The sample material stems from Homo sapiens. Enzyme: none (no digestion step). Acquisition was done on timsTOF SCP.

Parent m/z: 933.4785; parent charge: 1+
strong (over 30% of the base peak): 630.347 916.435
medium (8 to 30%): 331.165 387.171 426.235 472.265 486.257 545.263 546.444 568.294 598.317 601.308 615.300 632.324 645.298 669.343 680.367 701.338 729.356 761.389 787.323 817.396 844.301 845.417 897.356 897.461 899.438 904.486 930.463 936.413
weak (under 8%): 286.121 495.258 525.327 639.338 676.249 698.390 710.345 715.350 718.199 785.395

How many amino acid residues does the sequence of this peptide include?
Length: 9 residues.

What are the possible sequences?
TAMPVTQSV
Reliability: 95%
Competing matches: none in contention

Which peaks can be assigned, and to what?
y6 630.35
y7 761.39
b6 601.31
b7 729.36
precursor-NH3 916.44
int. PVTQ 426.24

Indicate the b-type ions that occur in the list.
b6 and b7.

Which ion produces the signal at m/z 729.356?
The peak at m/z 729.356 belongs to b7, i.e. the first 7 residues (TAMPVTQ), charge 1+.